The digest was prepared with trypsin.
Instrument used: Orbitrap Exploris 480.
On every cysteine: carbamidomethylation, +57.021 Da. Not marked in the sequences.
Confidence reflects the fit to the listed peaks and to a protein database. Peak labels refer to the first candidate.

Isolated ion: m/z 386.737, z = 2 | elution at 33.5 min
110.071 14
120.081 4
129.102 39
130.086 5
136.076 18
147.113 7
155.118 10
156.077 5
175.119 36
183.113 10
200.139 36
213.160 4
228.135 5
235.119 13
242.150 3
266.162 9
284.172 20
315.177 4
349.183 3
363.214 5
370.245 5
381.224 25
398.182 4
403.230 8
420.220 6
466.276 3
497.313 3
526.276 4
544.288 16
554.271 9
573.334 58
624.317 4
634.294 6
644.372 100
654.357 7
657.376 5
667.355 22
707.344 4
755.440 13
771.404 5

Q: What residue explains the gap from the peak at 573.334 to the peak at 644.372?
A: The separation is 71.038, consistent with alanine (A) at residue mass 71.037.

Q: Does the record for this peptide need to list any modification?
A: No, there is none to report.

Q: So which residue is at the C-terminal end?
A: Arginine, symbol R.

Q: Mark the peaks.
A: y1 +R 175.12, y3 +ID 403.23, y5 +GI 573.33, y6 +A 644.37, b2 +KA 200.14, b4 +GI 370.25, b2-NH3 183.11, internal-AGI 242.15

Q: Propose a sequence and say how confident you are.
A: KAGIIDR, 95%

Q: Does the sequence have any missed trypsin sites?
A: The enzyme failed to cut after K1, giving a count of 1.

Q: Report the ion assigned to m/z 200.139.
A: m/z 200.139 is assigned as b2, that is, the first 2 residues (KA), charge 1+.

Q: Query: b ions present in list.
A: b2 and b4.

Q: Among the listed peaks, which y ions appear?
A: y1, y3, y5 and y6.